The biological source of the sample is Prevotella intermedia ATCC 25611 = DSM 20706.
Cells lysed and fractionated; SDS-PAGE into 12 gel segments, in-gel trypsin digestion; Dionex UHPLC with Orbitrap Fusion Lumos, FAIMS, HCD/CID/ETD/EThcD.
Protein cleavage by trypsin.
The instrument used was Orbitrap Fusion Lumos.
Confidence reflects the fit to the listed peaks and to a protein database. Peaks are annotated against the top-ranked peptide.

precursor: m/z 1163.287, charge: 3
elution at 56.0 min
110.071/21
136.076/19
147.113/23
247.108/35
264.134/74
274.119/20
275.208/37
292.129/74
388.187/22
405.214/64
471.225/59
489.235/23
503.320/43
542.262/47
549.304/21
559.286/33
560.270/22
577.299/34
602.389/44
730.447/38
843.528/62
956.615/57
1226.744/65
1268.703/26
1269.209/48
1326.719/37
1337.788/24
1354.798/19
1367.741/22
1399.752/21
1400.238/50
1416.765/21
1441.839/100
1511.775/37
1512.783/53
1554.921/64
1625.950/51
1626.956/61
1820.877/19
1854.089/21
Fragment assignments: 136.08 = imm(Y); 147.11 = y1; 264.13 = a2; 274.12 = b2-H2O; 275.21 = y2; 292.13 = b2; 388.19 = b3-NH3; 405.21 = b3; 489.24 = b4-NH3; 503.32 = y4; 549.30 = a5; 559.29 = b5-H2O; 560.27 = b5-NH3; 577.30 = b5; 602.39 = y5; 730.45 = y6; 843.53 = y7; 956.62 = y8; 1226.74 = y11; 1268.70 = y24^2+; 1269.21 = y24^2+ iso1; 1337.79 = y12-NH3; 1354.80 = y12; 1367.74 = y26-CH4SO^2+; 1399.75 = y26^2+; 1441.84 = y13; 1554.92 = y14; 1625.95 = y15; 1626.96 = y15 iso1
First choice: QYITAIM(ox)N(deam)GEVNGVQNLALSQGNVILQVLDKK, 45%; QYITAIM(ox)NGEVN(deam)GVQNLALSQGNVILQVLDKK, 35%; QYITAIM(ox)NGEVNGVQN(deam)LALSQGNVILQVLDKK, 10%
Positional isomers that this scan does not fully resolve.
Neutral mass: 3486.839 Da